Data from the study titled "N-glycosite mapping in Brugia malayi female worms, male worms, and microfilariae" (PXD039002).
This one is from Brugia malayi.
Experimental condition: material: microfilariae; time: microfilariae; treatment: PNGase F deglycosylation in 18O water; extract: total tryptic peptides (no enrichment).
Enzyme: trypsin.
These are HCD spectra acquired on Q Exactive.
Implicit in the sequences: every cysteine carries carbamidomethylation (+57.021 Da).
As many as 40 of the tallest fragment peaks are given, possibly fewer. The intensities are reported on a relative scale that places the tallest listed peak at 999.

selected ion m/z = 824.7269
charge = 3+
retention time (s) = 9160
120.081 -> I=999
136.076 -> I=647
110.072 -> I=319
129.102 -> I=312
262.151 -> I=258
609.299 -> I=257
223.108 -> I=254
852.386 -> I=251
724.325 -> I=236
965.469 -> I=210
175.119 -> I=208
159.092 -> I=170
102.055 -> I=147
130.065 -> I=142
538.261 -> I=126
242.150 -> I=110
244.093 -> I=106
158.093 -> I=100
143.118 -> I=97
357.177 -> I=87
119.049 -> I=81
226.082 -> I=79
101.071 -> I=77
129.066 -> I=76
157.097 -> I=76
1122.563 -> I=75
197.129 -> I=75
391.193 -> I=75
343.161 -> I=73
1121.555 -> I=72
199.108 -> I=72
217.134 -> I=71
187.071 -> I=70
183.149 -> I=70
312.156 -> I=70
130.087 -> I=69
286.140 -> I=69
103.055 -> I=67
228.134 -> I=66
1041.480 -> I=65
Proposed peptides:
1. GVEGLNEINDYFGVIQDAFESR, probability 99%
PTMs: none; Chemical formula: C109H162N28O38; Precursor mass error: -0.7 ppm; Intensity explained: 75%; Backbone bonds with an ion: 13 of 21; Protein: BMA-NKCC-1 (Bma-nkcc-1, A0A1I9GEI1); Protein's organism: Brugia malayi; Residues the ladder does not order: G1-V2, L5-D10, Y11-F12, G13-V14
Identified fragments: y1 at 175.119; y2 at 262.151; y3 at 391.193; y4 at 538.261; y5 at 609.299; y6 at 724.325; y7 at 852.386; y8 at 965.469; y10 at 1121.555; b2 at 157.097; b3 at 286.140; b4 at 343.161; b10 at 1041.480; y1-NH3 at 158.093; a2 at 129.102; internal EG at 187.071; internal NE-H2O at 226.082; internal LN at 228.134; internal IQ at 242.150; internal NE at 244.093; internal LNE at 357.177; imm(Q) at 101.071; imm(E) at 102.055; imm(F) at 120.081; imm(Y) at 136.076; y10 13C at 1122.563